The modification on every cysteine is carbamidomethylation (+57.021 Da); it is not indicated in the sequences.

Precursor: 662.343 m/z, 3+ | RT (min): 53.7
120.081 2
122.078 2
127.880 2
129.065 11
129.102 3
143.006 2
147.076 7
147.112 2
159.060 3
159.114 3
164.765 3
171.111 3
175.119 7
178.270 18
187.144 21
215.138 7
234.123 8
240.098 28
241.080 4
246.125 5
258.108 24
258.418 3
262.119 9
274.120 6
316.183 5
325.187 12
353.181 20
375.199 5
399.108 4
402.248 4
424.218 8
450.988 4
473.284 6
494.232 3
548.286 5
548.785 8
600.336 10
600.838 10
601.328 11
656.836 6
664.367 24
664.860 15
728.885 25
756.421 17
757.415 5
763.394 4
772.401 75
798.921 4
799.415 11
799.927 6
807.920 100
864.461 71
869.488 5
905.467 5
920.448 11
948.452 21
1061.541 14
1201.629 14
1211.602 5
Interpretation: EQIASEQSSRLPWAVAGR
P(correct): 99%
Mods: none
Elemental formula: C85H137N27O28
Cleavages seen: 11 of 17
From protein: Saccharopine dehydrogenase-like oxidoreductase (Sccpdh, Q8R127)
Species: Mus musculus
Neutral mass: 1984.007 Da
Residues whose order the peaks leave open: E1-Q2, S8-R10, P12-W13, V15-G17
Fragment matches:
- 129.065: int. AG
- 171.111: int. AV
- 175.119: y(1)
- 240.098: b(2)-H2O
- 241.080: b(2)-NH3
- 258.108: b(2)
- 353.181: b(3)-H2O
- 402.248: y(4)
- 424.218: b(4)-H2O
- 473.284: y(5)
- 600.336: y(11)++
- 600.838: y(11)++ 13C
- 664.367: y(12)++
- 728.885: y(13)++
- 756.421: y(7)
- 763.394: y(14)-H2O++
- 772.401: y(14)++
- 798.921: y(15)-H2O++
- 799.415: y(15)-NH3++
- 807.920: y(15)++
- 864.461: y(16)++
- 869.488: y(8)
- 1211.602: b(11)-H2O

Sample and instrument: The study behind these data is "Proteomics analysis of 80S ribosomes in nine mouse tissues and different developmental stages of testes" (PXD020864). Biological source: Mus musculus. Experimental condition: material: testis; time: adult; extract: 80S ribosome (monosome) proteins. The digest was prepared with trypsin. The mass spectrometer used was Orbitrap Fusion Lumos, with HCD as the fragmentation method.